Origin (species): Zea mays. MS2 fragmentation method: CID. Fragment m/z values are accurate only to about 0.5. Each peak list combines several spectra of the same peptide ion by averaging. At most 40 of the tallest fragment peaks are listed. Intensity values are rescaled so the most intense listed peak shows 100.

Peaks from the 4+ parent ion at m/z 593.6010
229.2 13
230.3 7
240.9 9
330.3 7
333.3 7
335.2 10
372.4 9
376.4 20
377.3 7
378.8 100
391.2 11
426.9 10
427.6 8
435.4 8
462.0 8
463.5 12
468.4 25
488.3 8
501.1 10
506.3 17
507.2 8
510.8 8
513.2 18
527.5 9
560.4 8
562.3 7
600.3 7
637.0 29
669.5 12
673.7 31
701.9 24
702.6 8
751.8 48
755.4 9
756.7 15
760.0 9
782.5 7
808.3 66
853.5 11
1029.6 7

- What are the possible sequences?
  [TMT6plex]-NVILLAC[Carbamidomethyl]DAFGVLPPVSK[TMT6plex] 99%

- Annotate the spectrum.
  y4++ 330.3, y1+ 376.4, y1+ M+1 377.3, y5++ 378.8, y6++ 435.4, y2+ 463.5, y3+ 562.3, b4+ 669.5, b10++ 673.7, b12++ 751.8, y5+ 756.7, y12++ 760.0, b5+ 782.5, b13++ 808.3, b6+ 853.5

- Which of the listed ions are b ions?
  b4, b5, b6, b10, b12 and b13.

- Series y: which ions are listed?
  y1, y2, y3, y4, y5, y6 and y12.

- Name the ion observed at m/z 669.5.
  That's b4+ at m/z 669.5, in other words the first 4 residues (NVIL), charge 1+.

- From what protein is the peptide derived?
  Phosphoenolpyruvate carboxykinase (ATP) (Q9SLZ0), residues 472 to 489.